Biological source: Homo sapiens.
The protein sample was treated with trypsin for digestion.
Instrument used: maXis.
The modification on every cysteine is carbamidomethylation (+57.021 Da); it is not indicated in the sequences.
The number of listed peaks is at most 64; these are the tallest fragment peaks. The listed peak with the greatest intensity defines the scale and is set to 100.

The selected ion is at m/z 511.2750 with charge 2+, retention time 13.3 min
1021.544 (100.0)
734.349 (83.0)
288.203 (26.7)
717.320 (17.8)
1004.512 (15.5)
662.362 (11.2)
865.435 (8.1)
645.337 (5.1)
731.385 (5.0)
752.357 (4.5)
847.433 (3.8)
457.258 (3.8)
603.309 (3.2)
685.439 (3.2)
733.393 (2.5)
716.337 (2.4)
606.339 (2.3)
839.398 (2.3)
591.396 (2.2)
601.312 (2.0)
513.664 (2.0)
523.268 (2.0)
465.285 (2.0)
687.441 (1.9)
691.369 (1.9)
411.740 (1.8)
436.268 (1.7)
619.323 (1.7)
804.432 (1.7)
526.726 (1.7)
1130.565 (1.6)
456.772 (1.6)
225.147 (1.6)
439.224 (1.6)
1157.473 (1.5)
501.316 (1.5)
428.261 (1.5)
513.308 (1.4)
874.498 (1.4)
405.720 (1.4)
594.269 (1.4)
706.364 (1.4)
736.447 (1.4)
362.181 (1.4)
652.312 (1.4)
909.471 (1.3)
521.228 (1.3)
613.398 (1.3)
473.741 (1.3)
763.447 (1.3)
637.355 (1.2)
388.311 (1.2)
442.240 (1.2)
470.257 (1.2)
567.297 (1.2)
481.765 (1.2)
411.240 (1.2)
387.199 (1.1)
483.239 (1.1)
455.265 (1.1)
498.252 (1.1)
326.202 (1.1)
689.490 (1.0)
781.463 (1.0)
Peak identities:
288.20: y2
521.23: internal EYDL
601.31: b5-18
619.32: b5
716.34: b6-18
717.32: b6-17
734.35: b6
752.36: y6
847.43: b7
865.44: y7
1021.54: p
Match: RLGEYDLR
Estimated confidence: 98%
Chemical formula: C44H72N14O14
Precursor mass error: +0.2 ppm
Intensity explained: 68%
Bond coverage: 5 of 7
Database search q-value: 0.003
Organism: Homo sapiens
Neutral mass: 1020.535 Da
Specificity: one end was not made by the enzyme